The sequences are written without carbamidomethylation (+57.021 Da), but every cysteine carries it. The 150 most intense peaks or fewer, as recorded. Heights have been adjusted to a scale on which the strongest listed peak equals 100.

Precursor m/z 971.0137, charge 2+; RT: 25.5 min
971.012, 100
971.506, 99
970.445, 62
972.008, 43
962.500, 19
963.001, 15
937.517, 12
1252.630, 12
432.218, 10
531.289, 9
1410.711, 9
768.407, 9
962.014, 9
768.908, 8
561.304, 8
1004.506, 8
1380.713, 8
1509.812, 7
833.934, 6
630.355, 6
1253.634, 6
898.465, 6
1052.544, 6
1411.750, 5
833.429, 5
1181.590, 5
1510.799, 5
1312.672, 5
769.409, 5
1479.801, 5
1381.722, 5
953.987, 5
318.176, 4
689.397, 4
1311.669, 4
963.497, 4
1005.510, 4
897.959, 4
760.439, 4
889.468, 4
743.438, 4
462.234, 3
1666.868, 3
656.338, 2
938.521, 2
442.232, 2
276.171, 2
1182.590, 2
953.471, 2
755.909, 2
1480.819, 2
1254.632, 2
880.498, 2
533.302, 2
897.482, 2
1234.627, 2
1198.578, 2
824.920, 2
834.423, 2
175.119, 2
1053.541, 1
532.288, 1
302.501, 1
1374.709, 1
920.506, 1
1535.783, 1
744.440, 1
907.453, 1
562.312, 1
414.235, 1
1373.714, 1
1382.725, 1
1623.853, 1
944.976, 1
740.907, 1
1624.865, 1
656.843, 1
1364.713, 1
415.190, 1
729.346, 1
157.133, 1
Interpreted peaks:
y3 318.176
y4 432.218
y5 531.289
y6 630.355
y7 743.438
y8 880.498
y9 937.517
y10 1052.544
y11 1181.590
y12 1252.630
y13 1380.713
y14 1479.801
y16++ 833.429
y17++ 897.482
b2 276.171
b4 462.234
b5 561.304
b6 689.397
b7 760.439
b8 889.468
b9 1004.506
b11 1198.578
b12 1311.669
b12++ 656.338
b14 1509.812
b15 1623.853
b17++ 897.959
y4-NH3 415.190
y9-NH3 920.506
y12-H2O 1234.627
y16-NH3++ 824.920
prec-H2O++ 962.014
prec-NH3++ 962.500
prec++ 971.012
internal KGEV 414.235
y5 isotope 532.288
b5 isotope 562.312
b12++ isotope 656.843
y7 isotope 744.440
y16++ isotope 833.934
b17++ isotope 898.465
y9 isotope 938.521
prec-NH3++ isotope 963.001
prec-NH3++ 2nd isotope 963.497
prec++ isotope 971.506
prec++ 2nd isotope 972.008
b9 isotope 1005.510
y10 isotope 1053.541
y11 isotope 1182.590
y12 isotope 1253.634
y12 2nd isotope 1254.632
b12 isotope 1312.672
y13 isotope 1381.722
y13 2nd isotope 1382.725
b15 isotope 1624.865
Interpretation: FKGEVKAEDGHLVVNGNK
Confidence: almost certain
PTMs: none
Formula: C85H137N25O27
Monoisotopic mass: 1940.0116 Da
Share of listed intensity explained: 78%
Cleavages seen: 15 of 17
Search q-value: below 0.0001
Neutral mass: 1940.013 Da

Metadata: The sample material stems from Nasonia vitripennis. Enzyme used for proteolysis: trypsin. Data were collected on Q Exactive HF.